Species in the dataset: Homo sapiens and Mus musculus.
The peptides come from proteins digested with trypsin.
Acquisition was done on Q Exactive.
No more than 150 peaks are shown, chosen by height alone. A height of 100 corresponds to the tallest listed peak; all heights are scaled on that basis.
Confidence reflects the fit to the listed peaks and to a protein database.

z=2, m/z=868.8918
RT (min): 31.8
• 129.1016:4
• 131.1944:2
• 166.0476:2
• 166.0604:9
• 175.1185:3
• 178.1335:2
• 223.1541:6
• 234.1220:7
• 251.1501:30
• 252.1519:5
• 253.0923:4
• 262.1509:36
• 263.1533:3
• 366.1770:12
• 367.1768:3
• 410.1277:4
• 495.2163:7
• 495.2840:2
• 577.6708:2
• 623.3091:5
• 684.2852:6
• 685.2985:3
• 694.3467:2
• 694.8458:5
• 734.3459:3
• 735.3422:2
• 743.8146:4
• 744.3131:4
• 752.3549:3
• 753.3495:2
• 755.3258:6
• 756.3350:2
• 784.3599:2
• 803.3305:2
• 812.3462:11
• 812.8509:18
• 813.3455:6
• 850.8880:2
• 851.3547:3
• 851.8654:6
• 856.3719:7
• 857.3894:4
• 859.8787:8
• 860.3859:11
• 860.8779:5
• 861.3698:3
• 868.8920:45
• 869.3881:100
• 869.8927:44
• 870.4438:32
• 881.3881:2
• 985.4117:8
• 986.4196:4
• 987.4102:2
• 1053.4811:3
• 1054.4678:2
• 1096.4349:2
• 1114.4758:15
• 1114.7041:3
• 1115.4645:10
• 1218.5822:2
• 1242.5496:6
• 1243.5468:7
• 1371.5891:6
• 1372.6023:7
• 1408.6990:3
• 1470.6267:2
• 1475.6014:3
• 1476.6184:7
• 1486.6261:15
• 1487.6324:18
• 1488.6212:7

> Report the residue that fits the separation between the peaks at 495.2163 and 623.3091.
The gap amounts to 128.0928; the matching residue is lysine (K) at residue mass 128.0950.

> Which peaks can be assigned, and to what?
175.1185 y1 +R; 262.1509 y2 +S; 684.2852 y6; 755.3258 y7 +A; 856.3719 y8 +T; 985.4117 y9 +E; 1114.4758 y10 +E; 1242.5496 y11 +K; 1371.5891 y12 +E; 1486.6261 y13 +D; 743.8146 y13++; 812.3462 y14++ +H; 251.1501 b2 +LH; 366.1770 b3 +D; 495.2163 b4 +E; 623.3091 b5 +K; 752.3549 b6 +E; 881.3881 b7 +E; 1053.4811 b9 +TA; 1475.6014 b13; 1096.4349 y10-H2O; 803.3305 y14-H2O++; 734.3459 b6-H2O; 223.1541 a2; 859.8787 prec-H2O++; 860.3859 prec-NH3++; 253.0923 internal HD; 252.1519 b2 13C; 263.1533 y2 13C; 367.1768 b3 13C; 744.3131 y13++ 13C; 756.3350 y7 13C; 812.8509 y14++ 13C; 813.3455 y14++ 13C2; 986.4196 y9 13C; 1243.5468 y11 13C; 1372.6023 y12 13C; 1487.6324 y13 13C

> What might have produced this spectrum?
1) LHDEKEETAGSYDSR 99%

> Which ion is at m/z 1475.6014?
The peak at m/z 1475.6014 is b13: the first 13 residues (LHDEKEETAGSYD), charge 1+.

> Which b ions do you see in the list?
b2, b3, b4, b5, b6, b7, b9 and b13.

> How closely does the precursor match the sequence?
The m/z calculates to 868.8897, so the error is +2.4 ppm.